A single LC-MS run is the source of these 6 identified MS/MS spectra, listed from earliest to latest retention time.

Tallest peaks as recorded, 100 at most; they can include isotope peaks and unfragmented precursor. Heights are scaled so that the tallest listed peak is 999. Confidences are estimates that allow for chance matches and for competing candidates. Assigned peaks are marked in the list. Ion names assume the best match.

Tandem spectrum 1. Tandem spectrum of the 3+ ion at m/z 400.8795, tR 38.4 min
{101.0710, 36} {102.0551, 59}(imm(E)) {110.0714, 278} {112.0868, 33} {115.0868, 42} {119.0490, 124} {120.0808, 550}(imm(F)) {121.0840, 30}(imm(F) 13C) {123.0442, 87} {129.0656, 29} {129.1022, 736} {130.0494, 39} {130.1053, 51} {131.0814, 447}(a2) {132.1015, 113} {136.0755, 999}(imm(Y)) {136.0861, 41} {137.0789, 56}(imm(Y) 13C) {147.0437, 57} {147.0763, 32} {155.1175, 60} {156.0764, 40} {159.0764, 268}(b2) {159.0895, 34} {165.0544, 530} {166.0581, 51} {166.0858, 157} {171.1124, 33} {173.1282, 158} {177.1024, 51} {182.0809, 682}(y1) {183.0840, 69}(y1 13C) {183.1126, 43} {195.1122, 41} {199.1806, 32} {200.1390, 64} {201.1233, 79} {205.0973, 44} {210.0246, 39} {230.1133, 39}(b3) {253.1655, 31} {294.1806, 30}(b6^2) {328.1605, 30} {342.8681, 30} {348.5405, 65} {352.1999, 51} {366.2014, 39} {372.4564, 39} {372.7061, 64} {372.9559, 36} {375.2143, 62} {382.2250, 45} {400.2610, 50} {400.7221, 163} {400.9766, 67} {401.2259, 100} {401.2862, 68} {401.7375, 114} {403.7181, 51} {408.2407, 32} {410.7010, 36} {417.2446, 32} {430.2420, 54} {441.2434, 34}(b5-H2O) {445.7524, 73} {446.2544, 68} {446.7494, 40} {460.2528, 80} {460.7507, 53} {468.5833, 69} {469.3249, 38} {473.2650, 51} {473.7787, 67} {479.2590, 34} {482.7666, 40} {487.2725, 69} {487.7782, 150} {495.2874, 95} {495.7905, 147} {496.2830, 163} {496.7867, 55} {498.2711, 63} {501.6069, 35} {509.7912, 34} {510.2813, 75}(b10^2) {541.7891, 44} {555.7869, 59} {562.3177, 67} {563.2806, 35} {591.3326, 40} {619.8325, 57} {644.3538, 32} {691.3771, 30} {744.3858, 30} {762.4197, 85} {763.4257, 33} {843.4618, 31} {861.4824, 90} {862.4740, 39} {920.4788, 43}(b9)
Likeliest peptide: SAAKTKGFEVY [high]
Intensity explained: 34% | Bond coverage: 5 of 10

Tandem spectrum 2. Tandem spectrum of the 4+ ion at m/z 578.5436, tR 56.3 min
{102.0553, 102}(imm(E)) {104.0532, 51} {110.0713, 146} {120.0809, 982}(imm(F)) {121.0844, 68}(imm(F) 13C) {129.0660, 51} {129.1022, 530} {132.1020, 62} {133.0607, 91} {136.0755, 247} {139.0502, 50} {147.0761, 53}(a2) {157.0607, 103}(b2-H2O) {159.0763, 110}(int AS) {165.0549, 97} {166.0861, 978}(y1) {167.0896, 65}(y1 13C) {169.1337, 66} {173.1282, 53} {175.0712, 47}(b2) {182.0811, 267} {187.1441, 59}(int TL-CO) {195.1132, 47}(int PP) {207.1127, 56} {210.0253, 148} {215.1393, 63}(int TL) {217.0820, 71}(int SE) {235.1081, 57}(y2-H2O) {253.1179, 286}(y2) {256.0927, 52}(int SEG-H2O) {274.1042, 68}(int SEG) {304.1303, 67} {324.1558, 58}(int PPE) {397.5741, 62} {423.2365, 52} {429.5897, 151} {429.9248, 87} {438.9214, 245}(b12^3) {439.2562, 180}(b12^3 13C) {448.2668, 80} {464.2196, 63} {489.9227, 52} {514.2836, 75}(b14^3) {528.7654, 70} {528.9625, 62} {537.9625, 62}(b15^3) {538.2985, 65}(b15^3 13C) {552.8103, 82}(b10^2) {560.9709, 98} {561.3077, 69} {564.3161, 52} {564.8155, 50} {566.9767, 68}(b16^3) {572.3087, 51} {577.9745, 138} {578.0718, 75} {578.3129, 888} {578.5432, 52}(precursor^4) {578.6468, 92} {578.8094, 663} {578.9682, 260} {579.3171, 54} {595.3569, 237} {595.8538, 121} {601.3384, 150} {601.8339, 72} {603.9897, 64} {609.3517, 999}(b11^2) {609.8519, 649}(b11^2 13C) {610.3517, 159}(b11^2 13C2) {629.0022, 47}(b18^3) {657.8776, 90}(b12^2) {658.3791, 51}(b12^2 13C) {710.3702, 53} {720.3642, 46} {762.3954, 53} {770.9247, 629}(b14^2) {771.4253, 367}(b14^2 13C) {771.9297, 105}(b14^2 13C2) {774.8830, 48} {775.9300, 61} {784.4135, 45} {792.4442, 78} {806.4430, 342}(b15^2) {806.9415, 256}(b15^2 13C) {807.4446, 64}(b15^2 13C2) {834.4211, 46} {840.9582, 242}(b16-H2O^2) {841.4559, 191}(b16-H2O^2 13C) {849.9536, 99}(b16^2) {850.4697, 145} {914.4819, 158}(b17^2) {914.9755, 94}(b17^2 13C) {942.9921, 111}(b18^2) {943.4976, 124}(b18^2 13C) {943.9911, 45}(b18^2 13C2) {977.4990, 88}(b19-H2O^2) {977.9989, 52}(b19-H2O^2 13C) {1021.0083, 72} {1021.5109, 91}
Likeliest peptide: SSTRSKRSTLLPPEASEGSSSF [high]
Intensity explained: 58% | Bond coverage: 11 of 21

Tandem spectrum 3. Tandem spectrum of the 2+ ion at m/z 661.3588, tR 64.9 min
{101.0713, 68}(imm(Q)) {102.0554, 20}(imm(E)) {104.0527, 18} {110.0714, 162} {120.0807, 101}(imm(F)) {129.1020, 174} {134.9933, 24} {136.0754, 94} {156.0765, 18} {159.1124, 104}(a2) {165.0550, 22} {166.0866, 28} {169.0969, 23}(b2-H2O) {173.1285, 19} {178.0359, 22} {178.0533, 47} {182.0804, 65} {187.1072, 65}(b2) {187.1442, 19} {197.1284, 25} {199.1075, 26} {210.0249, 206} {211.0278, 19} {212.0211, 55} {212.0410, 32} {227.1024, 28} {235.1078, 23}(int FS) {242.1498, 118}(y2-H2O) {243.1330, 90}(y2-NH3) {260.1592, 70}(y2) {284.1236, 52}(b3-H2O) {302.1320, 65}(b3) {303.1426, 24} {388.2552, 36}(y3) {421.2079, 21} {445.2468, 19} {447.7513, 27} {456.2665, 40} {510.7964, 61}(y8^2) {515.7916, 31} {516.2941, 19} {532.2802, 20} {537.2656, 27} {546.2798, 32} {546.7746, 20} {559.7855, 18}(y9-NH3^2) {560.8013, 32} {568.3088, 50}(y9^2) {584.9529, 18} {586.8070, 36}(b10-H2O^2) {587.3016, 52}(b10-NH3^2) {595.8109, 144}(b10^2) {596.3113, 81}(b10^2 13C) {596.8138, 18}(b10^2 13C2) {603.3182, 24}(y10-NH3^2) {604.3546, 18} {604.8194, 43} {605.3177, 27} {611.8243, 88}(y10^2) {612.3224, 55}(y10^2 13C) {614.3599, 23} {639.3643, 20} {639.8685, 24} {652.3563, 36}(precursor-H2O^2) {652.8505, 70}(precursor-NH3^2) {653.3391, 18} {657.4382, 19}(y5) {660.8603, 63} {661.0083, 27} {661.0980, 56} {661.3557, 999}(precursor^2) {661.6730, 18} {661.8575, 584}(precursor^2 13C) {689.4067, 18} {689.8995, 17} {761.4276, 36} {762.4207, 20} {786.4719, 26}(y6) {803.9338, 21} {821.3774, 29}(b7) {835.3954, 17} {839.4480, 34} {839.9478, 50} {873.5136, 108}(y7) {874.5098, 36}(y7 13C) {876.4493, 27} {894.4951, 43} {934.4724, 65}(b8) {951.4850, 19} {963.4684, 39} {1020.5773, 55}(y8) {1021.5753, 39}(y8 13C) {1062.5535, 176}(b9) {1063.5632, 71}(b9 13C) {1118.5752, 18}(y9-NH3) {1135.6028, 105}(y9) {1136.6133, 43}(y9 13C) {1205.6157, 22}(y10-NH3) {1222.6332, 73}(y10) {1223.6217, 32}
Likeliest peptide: VSDFSERIKQL [high]
Intensity explained: 65% | Bond coverage: 10 of 10

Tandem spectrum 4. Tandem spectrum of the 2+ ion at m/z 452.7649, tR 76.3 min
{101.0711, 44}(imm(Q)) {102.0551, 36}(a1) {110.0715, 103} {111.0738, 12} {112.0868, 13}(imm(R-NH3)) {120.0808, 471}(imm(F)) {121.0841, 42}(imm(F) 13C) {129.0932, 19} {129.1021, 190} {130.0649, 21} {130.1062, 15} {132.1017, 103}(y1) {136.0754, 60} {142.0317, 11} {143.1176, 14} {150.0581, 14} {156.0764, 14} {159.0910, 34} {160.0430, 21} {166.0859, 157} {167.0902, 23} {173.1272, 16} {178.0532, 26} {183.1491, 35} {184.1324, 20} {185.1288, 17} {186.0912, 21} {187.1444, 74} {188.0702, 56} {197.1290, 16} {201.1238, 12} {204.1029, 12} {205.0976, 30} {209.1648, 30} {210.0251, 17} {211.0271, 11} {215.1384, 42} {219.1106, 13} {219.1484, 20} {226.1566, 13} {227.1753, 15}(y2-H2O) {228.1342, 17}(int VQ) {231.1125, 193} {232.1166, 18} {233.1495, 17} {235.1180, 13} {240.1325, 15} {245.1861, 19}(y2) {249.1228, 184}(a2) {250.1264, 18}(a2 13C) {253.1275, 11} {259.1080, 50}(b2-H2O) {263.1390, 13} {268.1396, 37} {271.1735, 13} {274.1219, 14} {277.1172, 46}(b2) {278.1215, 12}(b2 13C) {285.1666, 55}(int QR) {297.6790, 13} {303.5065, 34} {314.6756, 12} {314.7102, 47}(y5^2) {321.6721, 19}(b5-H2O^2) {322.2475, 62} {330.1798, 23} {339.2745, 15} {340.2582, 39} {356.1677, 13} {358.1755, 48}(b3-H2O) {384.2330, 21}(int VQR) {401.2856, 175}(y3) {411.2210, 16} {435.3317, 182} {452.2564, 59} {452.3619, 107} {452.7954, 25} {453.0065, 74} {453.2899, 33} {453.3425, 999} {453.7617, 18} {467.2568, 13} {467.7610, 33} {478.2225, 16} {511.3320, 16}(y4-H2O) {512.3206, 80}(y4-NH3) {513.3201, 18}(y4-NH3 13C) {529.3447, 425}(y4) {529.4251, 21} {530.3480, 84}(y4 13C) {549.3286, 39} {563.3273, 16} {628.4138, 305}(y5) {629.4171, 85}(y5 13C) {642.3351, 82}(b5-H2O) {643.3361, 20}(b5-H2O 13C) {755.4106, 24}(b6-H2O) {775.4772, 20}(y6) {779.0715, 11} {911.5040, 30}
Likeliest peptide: EFVQRLL [high]
Intensity explained: 43% | Bond coverage: 6 of 6

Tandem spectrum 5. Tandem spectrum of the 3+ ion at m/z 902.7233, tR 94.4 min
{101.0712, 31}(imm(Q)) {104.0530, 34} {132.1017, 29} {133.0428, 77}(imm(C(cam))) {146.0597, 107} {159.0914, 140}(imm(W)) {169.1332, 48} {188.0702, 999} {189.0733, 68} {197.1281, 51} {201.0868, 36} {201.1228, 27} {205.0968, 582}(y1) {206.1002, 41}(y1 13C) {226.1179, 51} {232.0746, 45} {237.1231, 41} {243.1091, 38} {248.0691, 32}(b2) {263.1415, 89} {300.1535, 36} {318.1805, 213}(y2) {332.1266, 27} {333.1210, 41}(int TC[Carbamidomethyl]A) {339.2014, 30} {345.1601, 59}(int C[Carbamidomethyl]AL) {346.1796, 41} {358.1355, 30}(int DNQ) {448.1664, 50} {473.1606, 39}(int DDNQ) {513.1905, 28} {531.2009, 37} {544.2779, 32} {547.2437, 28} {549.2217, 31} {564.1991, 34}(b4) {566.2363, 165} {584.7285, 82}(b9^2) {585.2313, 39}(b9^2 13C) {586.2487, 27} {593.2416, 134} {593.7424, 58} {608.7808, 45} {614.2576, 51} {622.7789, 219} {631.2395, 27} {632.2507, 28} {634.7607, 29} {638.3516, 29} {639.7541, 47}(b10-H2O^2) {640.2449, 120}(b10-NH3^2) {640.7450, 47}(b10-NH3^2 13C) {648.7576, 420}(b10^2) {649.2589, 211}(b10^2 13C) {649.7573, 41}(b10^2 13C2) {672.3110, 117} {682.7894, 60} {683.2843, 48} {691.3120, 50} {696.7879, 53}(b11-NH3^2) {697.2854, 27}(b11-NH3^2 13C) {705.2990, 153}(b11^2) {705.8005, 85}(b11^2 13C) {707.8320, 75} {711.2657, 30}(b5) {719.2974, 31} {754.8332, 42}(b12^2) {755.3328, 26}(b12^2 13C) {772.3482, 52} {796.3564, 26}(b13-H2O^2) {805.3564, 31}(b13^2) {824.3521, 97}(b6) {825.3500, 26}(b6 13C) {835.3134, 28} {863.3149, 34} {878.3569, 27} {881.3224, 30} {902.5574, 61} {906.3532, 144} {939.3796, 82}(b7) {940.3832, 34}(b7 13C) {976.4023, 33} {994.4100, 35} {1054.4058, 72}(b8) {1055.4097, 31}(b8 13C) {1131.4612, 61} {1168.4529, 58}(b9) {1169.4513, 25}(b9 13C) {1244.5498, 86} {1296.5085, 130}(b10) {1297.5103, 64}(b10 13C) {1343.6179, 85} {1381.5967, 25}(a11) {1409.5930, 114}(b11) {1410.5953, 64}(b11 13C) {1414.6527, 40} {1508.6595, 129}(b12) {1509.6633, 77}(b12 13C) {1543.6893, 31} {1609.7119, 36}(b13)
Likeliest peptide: SC[Carbamidomethyl]C[Carbamidomethyl]RFLDDNQIVTSSGDTTC[Carbamidomethyl]ALW [high]
Intensity explained: 49% | Bond coverage: 13 of 22

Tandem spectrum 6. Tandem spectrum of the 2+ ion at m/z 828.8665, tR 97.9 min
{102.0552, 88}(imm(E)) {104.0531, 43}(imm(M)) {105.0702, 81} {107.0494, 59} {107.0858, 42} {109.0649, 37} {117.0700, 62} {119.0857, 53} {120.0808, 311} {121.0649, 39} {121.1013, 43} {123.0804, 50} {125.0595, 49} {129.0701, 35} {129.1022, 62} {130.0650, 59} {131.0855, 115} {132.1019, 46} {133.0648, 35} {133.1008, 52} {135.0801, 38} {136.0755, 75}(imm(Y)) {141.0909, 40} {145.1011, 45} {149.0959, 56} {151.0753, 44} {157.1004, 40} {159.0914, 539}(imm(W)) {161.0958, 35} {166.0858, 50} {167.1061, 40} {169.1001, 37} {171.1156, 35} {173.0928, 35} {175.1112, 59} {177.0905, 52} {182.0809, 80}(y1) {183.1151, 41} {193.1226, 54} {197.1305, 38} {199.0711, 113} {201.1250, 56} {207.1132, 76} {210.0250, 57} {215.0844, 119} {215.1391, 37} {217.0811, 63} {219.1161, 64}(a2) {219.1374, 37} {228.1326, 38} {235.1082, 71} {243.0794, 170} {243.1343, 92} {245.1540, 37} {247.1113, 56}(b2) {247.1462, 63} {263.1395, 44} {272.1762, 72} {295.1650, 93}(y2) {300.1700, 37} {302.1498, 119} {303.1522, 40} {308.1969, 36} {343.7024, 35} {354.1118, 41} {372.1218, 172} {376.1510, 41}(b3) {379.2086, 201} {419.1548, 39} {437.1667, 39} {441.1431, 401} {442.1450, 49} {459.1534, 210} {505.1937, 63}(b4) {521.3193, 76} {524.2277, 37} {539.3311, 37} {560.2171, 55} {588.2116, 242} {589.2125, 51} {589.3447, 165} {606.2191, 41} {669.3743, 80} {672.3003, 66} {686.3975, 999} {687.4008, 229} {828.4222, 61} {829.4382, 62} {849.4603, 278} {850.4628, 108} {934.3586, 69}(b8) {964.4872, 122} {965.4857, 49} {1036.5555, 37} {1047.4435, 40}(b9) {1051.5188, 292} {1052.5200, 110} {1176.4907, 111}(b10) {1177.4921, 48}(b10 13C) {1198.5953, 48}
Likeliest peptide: M[Oxidation]VEEPSMNLEWLY [fairly high]
Intensity explained: 15% | Bond coverage: 8 of 12

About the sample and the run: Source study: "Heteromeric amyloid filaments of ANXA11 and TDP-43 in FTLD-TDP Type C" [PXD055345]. Organism: Homo sapiens. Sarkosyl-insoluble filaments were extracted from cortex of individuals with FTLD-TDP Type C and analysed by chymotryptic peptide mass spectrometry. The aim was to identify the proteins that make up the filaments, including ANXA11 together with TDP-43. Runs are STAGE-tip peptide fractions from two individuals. Sample details: material: prefrontal cortex, sarkosyl-insoluble filament extract; clinical group: FTLD-TDP type C; extract: sarkosyl-insoluble, chymotrypsin digest; fraction: 4. Digestion was done with chymotrypsin. Fragmentation was carried out by HCD, with Q Exactive Plus as the instrument.